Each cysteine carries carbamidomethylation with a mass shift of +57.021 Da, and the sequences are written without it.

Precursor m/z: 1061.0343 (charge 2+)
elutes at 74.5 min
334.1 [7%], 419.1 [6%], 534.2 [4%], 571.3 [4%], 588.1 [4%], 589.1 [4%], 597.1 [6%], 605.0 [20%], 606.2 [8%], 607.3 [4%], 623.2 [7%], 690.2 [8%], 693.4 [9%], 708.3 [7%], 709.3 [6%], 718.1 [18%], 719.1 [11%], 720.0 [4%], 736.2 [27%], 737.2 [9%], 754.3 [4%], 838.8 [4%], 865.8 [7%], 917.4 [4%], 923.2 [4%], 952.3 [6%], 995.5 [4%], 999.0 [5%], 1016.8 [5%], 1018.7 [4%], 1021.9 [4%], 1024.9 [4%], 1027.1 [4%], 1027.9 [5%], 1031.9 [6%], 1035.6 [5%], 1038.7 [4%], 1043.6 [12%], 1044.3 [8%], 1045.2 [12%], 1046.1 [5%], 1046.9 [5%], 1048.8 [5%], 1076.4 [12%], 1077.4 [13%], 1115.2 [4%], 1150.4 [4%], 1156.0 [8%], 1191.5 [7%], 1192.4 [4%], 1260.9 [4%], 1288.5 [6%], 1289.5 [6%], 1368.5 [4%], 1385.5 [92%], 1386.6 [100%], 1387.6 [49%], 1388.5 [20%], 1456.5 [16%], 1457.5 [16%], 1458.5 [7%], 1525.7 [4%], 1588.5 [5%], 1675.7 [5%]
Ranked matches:
  FEGISMAPPDPILGVSEAYK [99%]
PTMs: none
Chemical formula: C97H149N21O30S
Theoretical neutral mass: 2120.0500 Da
Bond coverage: 8 of 19
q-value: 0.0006
Observed mass: 2120.054 Da
Peaks accounted for:
- y5, 597.1
- y10, 1076.4
- y11, 1191.5
- y12, 1288.5
- y13, 1385.5
- y13++, 693.4
- y14, 1456.5
- b3, 334.1
- b5, 534.2
- b7, 736.2
- b10, 1045.2
- b7-H2O, 718.1
- a4, 419.1
- a7, 708.3
- b7 M+1, 737.2
- b10 M+1, 1046.1
- y11 M+1, 1192.4
- y12 M+1, 1289.5
- y13 M+1, 1386.6
- y14 M+1, 1457.5

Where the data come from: Cleaved with trypsin. Fragmentation used: CID. The fragment scans are low resolution (about ±0.5 m/z).